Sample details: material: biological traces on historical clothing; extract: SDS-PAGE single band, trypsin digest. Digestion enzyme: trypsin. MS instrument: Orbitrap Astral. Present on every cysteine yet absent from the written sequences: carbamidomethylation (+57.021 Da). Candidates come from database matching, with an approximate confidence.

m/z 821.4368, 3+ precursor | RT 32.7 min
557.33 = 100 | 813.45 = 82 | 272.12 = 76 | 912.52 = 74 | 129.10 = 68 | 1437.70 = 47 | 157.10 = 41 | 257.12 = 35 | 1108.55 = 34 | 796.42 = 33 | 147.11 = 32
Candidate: GVDVLEMHNLLTDIVQQPEALK
Probability correct: 90%
Modified residues: none
Formula: C108H180N28O35S
Precursor error: -0.0 ppm
Backbone bonds with an ion: 8 of 21
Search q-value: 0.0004
Observed mass: 2461.289 Da
Order taken from the database: G1-V2, V4-L10, L11-D13, P18-L21
Peak labels: 129.10 is a2, 147.11 is y1, 157.10 is b2, 257.12 is int QQ, 272.12 is b3, 557.33 is y5, 796.42 is y7-NH3, 813.45 is y7, 912.52 is y8, 1108.55 is b10, 1437.70 is b13